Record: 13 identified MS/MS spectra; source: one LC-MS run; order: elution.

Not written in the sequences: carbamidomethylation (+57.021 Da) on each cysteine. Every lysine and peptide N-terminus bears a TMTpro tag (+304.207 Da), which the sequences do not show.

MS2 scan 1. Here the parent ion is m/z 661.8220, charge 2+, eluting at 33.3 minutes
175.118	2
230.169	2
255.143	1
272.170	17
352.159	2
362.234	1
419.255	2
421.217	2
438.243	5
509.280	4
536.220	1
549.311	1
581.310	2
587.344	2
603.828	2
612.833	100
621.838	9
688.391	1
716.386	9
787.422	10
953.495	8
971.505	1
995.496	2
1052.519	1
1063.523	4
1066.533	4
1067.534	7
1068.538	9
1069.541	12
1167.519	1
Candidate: GGPAEAPS(ph)PR 0.99
Fragment matches:
m/z 175.118: y1
m/z 255.143: y2-NH3
m/z 272.170: y2
m/z 362.234: b1
m/z 419.255: b2
m/z 438.243: y4-H3PO4
m/z 509.280: y5-H3PO4
m/z 536.220: y4
m/z 587.344: b4
m/z 612.833: precursor-H3PO4++
m/z 688.391: a5
m/z 716.386: b5
m/z 787.422: b6
m/z 953.495: b8-H3PO4

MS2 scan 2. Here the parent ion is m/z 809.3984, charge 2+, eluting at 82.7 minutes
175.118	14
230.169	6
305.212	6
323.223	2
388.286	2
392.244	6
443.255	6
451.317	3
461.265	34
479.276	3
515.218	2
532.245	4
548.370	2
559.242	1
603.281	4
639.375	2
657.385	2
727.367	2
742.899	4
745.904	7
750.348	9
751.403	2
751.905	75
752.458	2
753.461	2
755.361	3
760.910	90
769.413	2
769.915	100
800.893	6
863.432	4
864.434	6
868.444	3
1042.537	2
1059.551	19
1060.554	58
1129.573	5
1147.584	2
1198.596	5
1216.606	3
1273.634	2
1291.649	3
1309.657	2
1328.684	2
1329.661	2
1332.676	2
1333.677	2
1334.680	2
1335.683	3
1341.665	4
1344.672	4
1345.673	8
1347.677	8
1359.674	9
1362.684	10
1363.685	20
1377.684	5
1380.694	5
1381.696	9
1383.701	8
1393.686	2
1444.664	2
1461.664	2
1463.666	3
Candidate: SS(ph)PVIFAGGQDR 0.98
Fragment matches:
m/z 175.118: y1
m/z 305.212: whole tag
m/z 392.244: b1
m/z 461.265: b2-H3PO4
m/z 515.218: y5-NH3
m/z 532.245: y5
m/z 559.242: b2
m/z 603.281: y6
m/z 657.385: b4-H3PO4
m/z 727.367: a4
m/z 750.348: y7
m/z 755.361: b4
m/z 863.432: y8
m/z 868.444: b5
m/z 1059.551: y10

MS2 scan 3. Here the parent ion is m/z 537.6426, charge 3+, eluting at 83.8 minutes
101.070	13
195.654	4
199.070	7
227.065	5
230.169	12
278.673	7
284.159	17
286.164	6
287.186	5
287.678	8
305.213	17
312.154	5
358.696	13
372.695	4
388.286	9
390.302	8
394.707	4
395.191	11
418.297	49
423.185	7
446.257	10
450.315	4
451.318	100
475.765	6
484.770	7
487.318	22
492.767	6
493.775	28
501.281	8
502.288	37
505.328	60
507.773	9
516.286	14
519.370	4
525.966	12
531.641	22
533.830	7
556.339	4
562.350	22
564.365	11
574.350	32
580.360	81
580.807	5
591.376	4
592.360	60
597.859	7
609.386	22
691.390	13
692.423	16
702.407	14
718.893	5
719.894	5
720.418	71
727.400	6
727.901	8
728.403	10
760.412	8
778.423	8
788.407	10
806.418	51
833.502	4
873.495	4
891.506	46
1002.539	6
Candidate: LSSQLS(-h2o)EEK 0.85; LSSQLSE(-h2o)EK 0.05
Localization is not certain.
Fragment matches (best match):
m/z 101.070: immonium Q
m/z 199.070: int. S(-h2o)E
m/z 305.213: whole tag
m/z 312.154: int. LS(-h2o)E
m/z 390.302: a1
m/z 418.297: b1
m/z 446.257: y5++
m/z 451.318: y1
m/z 487.318: b2-H2O
m/z 501.281: y6-H2O++
m/z 505.328: b2
m/z 531.641: precursor-H2O+++
m/z 562.350: y2-H2O
m/z 564.365: a3
m/z 574.350: b3-H2O
m/z 580.360: y2
m/z 592.360: b3
m/z 691.390: y3-H2O
m/z 692.423: a4
m/z 702.407: b4-H2O
m/z 720.418: b4
m/z 760.412: y4-H2O
m/z 778.423: y4
m/z 833.502: b5
m/z 873.495: y5-H2O
m/z 891.506: y5
m/z 1002.539: y6-NH3

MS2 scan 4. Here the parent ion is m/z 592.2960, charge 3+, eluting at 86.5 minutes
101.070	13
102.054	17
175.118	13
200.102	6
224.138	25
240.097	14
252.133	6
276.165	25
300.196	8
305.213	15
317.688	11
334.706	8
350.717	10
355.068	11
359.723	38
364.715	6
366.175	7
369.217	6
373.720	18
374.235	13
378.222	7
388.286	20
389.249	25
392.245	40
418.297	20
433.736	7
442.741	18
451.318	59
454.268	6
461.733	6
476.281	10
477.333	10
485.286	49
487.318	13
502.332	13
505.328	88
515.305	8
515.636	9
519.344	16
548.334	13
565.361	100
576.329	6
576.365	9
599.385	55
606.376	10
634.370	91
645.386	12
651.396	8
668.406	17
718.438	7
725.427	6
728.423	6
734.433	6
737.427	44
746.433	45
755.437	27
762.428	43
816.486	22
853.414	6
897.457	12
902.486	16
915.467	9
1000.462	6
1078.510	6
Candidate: SLEQCSS(ph)PLLTR 0.98
Fragment matches:
m/z 101.070: immonium Q
m/z 102.054: immonium E
m/z 175.118: y1
m/z 276.165: y2
m/z 300.196: y5++
m/z 305.213: whole tag
m/z 334.706: y6-H3PO4++
m/z 378.222: y7-H3PO4++
m/z 389.249: y3
m/z 392.245: b1
m/z 477.333: a2
m/z 487.318: b2-H2O
m/z 502.332: y4
m/z 505.328: b2
m/z 599.385: y5
m/z 606.376: a3
m/z 634.370: b3
m/z 668.406: y6-H3PO4
m/z 734.433: a4
m/z 755.437: y7-H3PO4
m/z 762.428: b4
m/z 853.414: y7
m/z 915.467: y8-H3PO4
m/z 1078.510: b7-H3PO4

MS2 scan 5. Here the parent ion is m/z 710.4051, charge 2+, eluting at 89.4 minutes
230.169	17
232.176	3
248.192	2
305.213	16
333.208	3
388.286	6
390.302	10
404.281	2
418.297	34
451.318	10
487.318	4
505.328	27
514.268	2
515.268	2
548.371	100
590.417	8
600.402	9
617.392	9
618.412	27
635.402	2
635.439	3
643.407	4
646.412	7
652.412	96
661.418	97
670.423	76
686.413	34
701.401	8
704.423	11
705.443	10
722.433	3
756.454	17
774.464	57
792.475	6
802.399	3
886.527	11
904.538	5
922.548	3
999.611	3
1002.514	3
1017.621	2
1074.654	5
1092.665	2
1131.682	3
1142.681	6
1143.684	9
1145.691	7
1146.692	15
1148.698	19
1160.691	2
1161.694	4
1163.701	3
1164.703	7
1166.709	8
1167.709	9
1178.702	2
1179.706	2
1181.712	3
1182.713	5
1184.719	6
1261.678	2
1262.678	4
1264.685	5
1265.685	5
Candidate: LSISS(ph)PK 0.95
Fragment matches:
m/z 305.213: whole tag
m/z 390.302: a1
m/z 418.297: b1
m/z 451.318: y1
m/z 487.318: b2-H2O
m/z 505.328: b2
m/z 548.371: y2
m/z 590.417: a3
m/z 600.402: b3-H2O
m/z 617.392: y3-H3PO4
m/z 618.412: b3
m/z 661.418: precursor-H3PO4++
m/z 701.401: precursor-H2O++
m/z 704.423: y4-H3PO4
m/z 705.443: b4
m/z 774.464: b5-H3PO4
m/z 802.399: y4
m/z 904.538: y6-H3PO4
m/z 1002.514: y6

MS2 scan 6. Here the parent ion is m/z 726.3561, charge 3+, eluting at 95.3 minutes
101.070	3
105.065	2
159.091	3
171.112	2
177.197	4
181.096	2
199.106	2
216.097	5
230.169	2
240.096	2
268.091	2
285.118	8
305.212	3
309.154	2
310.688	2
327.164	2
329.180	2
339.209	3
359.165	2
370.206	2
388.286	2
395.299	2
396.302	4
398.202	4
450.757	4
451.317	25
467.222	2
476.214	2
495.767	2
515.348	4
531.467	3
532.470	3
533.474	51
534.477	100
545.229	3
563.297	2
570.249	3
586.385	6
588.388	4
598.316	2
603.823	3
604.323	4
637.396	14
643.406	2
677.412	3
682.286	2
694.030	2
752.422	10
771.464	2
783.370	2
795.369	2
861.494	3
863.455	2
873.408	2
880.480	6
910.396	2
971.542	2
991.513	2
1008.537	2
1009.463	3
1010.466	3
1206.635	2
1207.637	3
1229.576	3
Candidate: PLAGQEAVVDLHADDS(ph)R 0.90
Fragment matches:
m/z 101.070: immonium Q
m/z 305.212: whole tag
m/z 359.165: y3-H3PO4
m/z 515.348: b2
m/z 545.229: y5-H3PO4
m/z 586.385: b3
m/z 643.406: b4
m/z 682.286: y6-H3PO4
m/z 771.464: b5
m/z 795.369: y7-H3PO4
m/z 910.396: y8-H3PO4
m/z 971.542: b7
m/z 1009.463: y9-H3PO4
m/z 1010.466: y9-H3PO4 iso1

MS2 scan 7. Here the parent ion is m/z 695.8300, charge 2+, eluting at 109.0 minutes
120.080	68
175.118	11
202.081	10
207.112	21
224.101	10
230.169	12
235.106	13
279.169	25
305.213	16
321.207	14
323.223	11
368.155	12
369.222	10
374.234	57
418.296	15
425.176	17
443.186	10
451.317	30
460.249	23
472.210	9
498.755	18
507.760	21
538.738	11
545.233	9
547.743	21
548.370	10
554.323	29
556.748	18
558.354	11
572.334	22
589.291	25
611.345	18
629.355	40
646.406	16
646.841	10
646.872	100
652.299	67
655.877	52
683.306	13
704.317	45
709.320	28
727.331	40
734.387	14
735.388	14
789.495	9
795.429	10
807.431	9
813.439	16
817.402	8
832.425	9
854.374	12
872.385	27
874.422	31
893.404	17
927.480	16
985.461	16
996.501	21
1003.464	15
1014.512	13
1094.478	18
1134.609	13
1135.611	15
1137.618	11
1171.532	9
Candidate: S(ph)PTGPSNSFL 0.99
Fragment matches:
m/z 120.080: immonium F
m/z 279.169: y2
m/z 305.213: whole tag
m/z 472.210: b1
m/z 572.334: b3-H3PO4
m/z 629.355: b4-H3PO4
m/z 646.841: precursor-H3PO4++
m/z 652.299: b3-H2O
m/z 704.317: y7-NH3
m/z 709.320: b4-H2O
m/z 727.331: b4
m/z 813.439: b6-H3PO4
m/z 893.404: b6-H2O
m/z 927.480: b7-H3PO4
m/z 1014.512: b8-H3PO4
m/z 1094.478: b8-H2O

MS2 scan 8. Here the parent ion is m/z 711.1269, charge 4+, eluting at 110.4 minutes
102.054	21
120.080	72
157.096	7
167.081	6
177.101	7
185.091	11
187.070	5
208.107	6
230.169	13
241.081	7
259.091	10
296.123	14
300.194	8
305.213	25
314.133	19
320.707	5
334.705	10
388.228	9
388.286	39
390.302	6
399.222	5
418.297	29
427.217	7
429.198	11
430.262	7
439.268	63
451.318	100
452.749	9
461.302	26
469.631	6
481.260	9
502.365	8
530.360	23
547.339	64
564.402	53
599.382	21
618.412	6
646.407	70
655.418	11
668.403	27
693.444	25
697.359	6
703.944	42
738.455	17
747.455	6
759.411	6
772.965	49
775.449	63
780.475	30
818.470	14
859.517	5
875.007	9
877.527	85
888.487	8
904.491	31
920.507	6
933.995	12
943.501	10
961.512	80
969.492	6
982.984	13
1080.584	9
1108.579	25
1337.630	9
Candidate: IEVEEGFCS(ph)PKPSEIK 0.99
Fragment matches:
m/z 102.054: immonium E
m/z 120.080: immonium F
m/z 157.096: int. PS-CO
m/z 167.081: int. PS-H2O
m/z 185.091: int. PS
m/z 187.070: int. EG
m/z 241.081: int. EE-H2O
m/z 259.091: int. EE
m/z 296.123: int. PSE-H2O
m/z 305.213: whole tag
m/z 314.133: int. PSE
m/z 390.302: a1
m/z 418.297: b1
m/z 427.217: int. PSEI
m/z 430.262: y5-H2O++
m/z 439.268: y5++
m/z 451.318: y1
m/z 469.631: y7+++
m/z 502.365: int. PK-CO
m/z 530.360: int. PK
m/z 547.339: b2
m/z 564.402: y2
m/z 618.412: a3
m/z 646.407: b3
m/z 655.418: y6++
m/z 693.444: y3
m/z 697.359: int. S(ph)PK
m/z 703.944: y7++
m/z 738.455: y8-H3PO4++
m/z 747.455: a4
m/z 775.449: b4
m/z 780.475: y4
m/z 818.470: y9-H3PO4++
m/z 859.517: y5-H2O
m/z 877.527: y5
m/z 904.491: b5
m/z 920.507: y11-H3PO4++
m/z 933.995: b11-H3PO4++
m/z 943.501: b6-H2O
m/z 961.512: b6
m/z 982.984: b11++
m/z 1080.584: a7
m/z 1108.579: b7
m/z 1337.630: b9-H3PO4

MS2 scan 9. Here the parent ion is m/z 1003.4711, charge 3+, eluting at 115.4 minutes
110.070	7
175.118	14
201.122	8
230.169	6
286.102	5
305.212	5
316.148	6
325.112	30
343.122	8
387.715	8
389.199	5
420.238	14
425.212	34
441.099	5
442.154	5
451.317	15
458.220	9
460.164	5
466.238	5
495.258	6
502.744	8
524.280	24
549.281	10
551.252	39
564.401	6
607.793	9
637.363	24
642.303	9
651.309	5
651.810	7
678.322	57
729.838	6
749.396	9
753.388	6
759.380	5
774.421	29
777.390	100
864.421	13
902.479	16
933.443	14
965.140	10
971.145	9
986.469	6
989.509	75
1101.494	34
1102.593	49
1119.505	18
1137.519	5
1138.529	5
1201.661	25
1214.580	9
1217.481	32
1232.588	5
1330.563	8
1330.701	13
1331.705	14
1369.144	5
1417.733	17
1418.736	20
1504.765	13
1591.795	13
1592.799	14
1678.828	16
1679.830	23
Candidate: DEEVSS(ph)ADISSSSEVISQHLVSYR 0.98
Fragment matches:
m/z 110.070: immonium H
m/z 175.118: y1
m/z 201.122: int. IS
m/z 305.212: whole tag
m/z 316.148: int. EVS
m/z 387.715: y6++
m/z 420.238: b1
m/z 425.212: y3
m/z 441.099: int. SS(ph)AD
m/z 466.238: int. ISQH
m/z 495.258: y8++
m/z 524.280: y4
m/z 549.281: b2
m/z 637.363: y5
m/z 678.322: b3
m/z 749.396: a4
m/z 759.380: b4-H2O
m/z 774.421: y6
m/z 777.390: b4
m/z 864.421: b5
m/z 902.479: y7
m/z 933.443: b6-H3PO4
m/z 989.509: y8
m/z 1102.593: y9
m/z 1119.505: b8-H3PO4
m/z 1201.661: y10
m/z 1217.481: b8
m/z 1232.588: b9-H3PO4
m/z 1330.563: b9
m/z 1330.701: y11
m/z 1331.705: y11 iso1
m/z 1417.733: y12
m/z 1418.736: y12 iso1
m/z 1504.765: y13
m/z 1591.795: y14
m/z 1592.799: y14 iso1
m/z 1678.828: y15
m/z 1679.830: y15 iso1

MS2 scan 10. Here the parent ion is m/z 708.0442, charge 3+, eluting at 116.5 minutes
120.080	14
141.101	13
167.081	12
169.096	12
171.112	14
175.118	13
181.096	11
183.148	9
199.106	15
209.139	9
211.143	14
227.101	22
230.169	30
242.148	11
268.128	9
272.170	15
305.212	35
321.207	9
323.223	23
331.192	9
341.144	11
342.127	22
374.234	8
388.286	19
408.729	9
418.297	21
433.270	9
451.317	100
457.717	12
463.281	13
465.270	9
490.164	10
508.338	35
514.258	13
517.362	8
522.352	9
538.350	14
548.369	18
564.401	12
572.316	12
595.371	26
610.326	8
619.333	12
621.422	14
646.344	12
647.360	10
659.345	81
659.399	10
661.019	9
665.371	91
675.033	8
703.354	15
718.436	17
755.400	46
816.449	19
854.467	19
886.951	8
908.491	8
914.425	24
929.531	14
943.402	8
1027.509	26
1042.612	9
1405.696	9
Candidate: TGS(ph)NLGLLQVCSGK 0.90
Fragment matches:
m/z 305.212: whole tag
m/z 451.317: y1
m/z 463.281: b2
m/z 508.338: y2
m/z 595.371: y3
m/z 646.344: b4-H3PO4
m/z 755.400: y4
m/z 816.449: b6-H3PO4
m/z 854.467: y5
m/z 914.425: b6
m/z 929.531: b7-H3PO4
m/z 1027.509: b7
m/z 1042.612: b8-H3PO4

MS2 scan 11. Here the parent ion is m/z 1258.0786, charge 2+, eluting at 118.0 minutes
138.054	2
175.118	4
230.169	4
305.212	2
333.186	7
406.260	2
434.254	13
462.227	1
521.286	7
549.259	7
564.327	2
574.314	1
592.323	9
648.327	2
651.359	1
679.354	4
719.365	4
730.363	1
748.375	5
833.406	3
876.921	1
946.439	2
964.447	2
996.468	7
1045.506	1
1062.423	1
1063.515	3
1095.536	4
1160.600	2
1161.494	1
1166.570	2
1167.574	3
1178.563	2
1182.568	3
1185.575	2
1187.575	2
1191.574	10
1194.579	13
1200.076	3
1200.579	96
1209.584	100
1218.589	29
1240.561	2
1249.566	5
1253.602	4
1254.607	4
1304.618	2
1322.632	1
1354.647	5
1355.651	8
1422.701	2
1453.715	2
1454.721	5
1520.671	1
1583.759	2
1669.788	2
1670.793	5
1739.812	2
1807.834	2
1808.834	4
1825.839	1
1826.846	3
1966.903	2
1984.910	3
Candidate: ESASS(ph)SEVTSAVYNAVSEGTR 0.90
Fragment matches:
m/z 175.118: y1
m/z 305.212: whole tag
m/z 333.186: y3
m/z 406.260: a1
m/z 434.254: b1
m/z 462.227: y4
m/z 521.286: b2
m/z 549.259: y5
m/z 564.327: a3
m/z 574.314: b3-H2O
m/z 592.323: b3
m/z 648.327: y6
m/z 651.359: a4
m/z 679.354: b4
m/z 719.365: y7
m/z 748.375: b5-H3PO4
m/z 833.406: y8
m/z 964.447: b7-H3PO4
m/z 996.468: y9
m/z 1062.423: b7
m/z 1063.515: b8-H3PO4
m/z 1095.536: y10
m/z 1161.494: b8
m/z 1166.570: y11
m/z 1167.574: y11 iso1
m/z 1249.566: precursor-NH3++
m/z 1253.602: y12
m/z 1254.607: y12 iso1
m/z 1322.632: b11-H3PO4
m/z 1354.647: y13
m/z 1355.651: y13 iso1
m/z 1453.715: y14
m/z 1669.788: y16
m/z 1825.839: y18-H3PO4

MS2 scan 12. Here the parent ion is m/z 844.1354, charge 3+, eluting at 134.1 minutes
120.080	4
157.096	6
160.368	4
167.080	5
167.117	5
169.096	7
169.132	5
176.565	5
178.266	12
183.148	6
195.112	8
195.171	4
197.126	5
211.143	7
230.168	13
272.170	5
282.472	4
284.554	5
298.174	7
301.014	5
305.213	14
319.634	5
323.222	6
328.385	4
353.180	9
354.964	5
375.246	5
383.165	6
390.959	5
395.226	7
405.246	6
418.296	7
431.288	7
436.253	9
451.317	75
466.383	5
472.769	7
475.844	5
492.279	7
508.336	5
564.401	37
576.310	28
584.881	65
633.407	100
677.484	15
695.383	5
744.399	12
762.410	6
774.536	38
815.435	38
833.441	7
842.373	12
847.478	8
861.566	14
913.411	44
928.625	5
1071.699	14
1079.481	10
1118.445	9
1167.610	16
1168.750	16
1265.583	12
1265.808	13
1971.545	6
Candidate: MAS(ph)PAAPSPAPPPISPIIK 0.98
Fragment matches:
m/z 167.117: int. PP-CO
m/z 169.096: int. PA
m/z 183.148: int. PI-CO
m/z 195.112: int. PP
m/z 211.143: int. PI
m/z 298.174: int. PIS
m/z 305.213: whole tag
m/z 353.180: int. APSP
m/z 395.226: int. PPIS
m/z 405.246: int. PPPI
m/z 431.288: y5++
m/z 436.253: b1
m/z 451.317: y1
m/z 492.279: int. PPPIS
m/z 564.401: y2
m/z 576.310: b3-H3PO4
m/z 584.881: y8++
m/z 633.407: y9++
m/z 677.484: y3
m/z 744.399: b5-H3PO4
m/z 774.536: y4
m/z 815.435: b6-H3PO4
m/z 842.373: b5
m/z 861.566: y5
m/z 913.411: b6
m/z 1071.699: y7
m/z 1079.481: b8-H2O
m/z 1167.610: b10-H3PO4
m/z 1168.750: y8
m/z 1265.583: b10
m/z 1265.808: y9

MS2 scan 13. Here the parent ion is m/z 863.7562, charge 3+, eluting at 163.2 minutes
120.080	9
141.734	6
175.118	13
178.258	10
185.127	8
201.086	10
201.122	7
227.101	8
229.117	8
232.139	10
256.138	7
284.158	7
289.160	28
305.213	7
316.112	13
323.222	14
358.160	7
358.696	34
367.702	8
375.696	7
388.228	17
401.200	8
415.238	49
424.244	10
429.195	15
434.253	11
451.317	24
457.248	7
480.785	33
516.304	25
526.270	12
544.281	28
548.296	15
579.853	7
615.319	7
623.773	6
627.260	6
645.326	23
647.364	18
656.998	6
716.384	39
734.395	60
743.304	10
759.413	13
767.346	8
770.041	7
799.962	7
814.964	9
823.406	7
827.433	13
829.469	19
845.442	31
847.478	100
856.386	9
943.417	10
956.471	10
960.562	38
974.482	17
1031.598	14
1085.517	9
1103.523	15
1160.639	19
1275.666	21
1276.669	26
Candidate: ENVSLLAEDLEESLTSS(ph)VGGR 0.95
Fragment matches:
m/z 175.118: y1
m/z 185.127: int. LA
m/z 201.086: int. AE
m/z 201.122: int. SL
m/z 229.117: int. DL
m/z 232.139: y2
m/z 289.160: y3
m/z 305.213: whole tag
m/z 316.112: int. AED
m/z 358.160: int. EDL
m/z 388.228: y4
m/z 429.195: int. LAED
m/z 434.253: b1
m/z 457.248: y5-H3PO4
m/z 544.281: y6-H3PO4
m/z 548.296: b2
m/z 645.326: y7-H3PO4
m/z 647.364: b3
m/z 716.384: b4-H2O
m/z 734.395: b4
m/z 743.304: y7
m/z 829.469: b5-H2O
m/z 845.442: y9-H3PO4
m/z 847.478: b5
m/z 856.386: y8
m/z 943.417: y9
m/z 960.562: b6
m/z 974.482: y10-H3PO4
m/z 1031.598: b7
m/z 1103.523: y11-H3PO4
m/z 1160.639: b8
m/z 1275.666: b9
m/z 1276.669: b9 iso1

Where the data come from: Recorded for this sample: fraction: 6. The digesting enzyme was trypsin. Fragmented by HCD.